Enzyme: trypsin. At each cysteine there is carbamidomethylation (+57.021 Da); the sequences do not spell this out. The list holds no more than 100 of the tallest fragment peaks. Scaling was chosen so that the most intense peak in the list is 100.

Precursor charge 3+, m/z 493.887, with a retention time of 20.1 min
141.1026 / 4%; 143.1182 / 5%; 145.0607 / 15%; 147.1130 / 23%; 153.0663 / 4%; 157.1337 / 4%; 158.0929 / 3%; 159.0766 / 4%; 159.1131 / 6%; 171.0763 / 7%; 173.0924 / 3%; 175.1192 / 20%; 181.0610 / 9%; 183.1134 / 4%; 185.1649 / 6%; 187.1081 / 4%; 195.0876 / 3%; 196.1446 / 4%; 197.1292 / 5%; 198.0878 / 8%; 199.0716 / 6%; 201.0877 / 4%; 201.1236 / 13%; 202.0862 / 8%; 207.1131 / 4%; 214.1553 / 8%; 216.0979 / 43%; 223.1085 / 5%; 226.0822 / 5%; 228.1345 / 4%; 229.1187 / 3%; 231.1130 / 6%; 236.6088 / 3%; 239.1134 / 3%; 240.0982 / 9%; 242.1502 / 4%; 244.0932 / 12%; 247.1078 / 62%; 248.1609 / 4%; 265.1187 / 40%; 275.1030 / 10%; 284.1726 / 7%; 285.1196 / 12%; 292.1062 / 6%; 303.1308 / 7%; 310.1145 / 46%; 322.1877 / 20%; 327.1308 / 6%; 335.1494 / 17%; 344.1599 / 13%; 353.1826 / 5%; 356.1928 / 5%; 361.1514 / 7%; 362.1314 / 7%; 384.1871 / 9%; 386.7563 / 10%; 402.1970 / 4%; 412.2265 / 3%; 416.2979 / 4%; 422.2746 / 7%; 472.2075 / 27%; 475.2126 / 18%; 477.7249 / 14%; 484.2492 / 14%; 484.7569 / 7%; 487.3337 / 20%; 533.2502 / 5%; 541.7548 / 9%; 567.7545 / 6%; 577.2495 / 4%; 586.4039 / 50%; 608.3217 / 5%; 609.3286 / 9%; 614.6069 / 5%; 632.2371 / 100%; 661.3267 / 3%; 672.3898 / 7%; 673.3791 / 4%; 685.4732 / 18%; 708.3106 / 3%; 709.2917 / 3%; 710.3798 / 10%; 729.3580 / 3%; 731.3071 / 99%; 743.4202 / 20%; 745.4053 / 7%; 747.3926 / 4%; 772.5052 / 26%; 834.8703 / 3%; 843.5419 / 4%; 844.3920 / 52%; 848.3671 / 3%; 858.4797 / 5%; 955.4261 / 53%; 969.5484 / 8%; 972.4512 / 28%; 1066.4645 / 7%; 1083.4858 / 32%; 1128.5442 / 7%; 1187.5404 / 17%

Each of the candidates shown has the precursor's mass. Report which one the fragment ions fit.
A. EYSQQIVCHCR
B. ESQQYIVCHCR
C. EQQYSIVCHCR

The answer is A.

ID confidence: 0.99
Assignments: y4 (632.2371), y5 (731.3071), y7-NH3 (955.4261), y6 (844.3920), a2 (265.1187), y8-NH3 (1083.4858), y7 (972.4512), y3 (472.2075), y1 (175.1192), y9 (1187.5404), y2 (335.1494), b2-H2O (275.1030), b3-H2O (362.1314), y1-NH3 (158.0929), y3^2 (236.6088)